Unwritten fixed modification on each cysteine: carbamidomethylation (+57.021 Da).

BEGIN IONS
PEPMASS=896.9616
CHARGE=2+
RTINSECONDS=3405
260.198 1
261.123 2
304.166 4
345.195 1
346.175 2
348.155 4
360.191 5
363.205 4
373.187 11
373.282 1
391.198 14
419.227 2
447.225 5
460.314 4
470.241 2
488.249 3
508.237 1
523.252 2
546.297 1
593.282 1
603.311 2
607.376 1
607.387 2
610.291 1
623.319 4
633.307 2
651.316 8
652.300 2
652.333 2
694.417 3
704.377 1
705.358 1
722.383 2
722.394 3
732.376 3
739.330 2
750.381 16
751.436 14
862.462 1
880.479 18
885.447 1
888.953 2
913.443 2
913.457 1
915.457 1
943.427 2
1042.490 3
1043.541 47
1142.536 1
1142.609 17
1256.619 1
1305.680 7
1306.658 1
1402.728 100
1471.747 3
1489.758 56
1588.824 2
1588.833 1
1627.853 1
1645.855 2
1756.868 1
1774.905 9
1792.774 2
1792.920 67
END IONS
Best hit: FGVSPYVYEGSFSLLK
Probability correct: 99%
PTMs: none
Theoretical neutral mass: 1791.9083 Da
Precursor error: +0.2 ppm
Explained intensity: 91%
Backbone bonds with an ion: 14 of 15
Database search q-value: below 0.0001
Residues the ladder does not order: L15-K16
Peaks accounted for: y2 +LK 260.20; y3 +L 373.28; y4 +S 460.31; y5 +F 607.38; y6 +S 694.42; y7 +G 751.44; y8 +E 880.48; y9 +Y 1043.54; y10 +V 1142.61; y11 +Y 1305.68; y12 +P 1402.73; y13 +S 1489.76; y14 +V 1588.82; y15 +G 1645.86; b3 +FGV 304.17; b4 +S 391.20; b5 +P 488.25; b6 +Y 651.32; b7 +V 750.38; b8 +Y 913.44; b9 +E 1042.49; y8-H2O 862.46; y13-H2O 1471.75; y15-H2O 1627.85; b4-H2O 373.19; b5-H2O 470.24; b6-H2O 633.31; b7-H2O 732.38; a4 363.21; a6 623.32; a7 722.38; a8 885.45; p 1792.92; internal PY 261.12; internal SPY 348.16; internal PYV 360.19; internal VSPY 447.23; internal PYVY 523.25; internal PYVYE 652.30

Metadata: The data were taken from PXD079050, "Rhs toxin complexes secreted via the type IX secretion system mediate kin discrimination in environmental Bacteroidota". Organism of origin: Chryseobacterium nematophagum. Peptides were generated by digestion with trypsin. Spectra were acquired on timsTOF HT.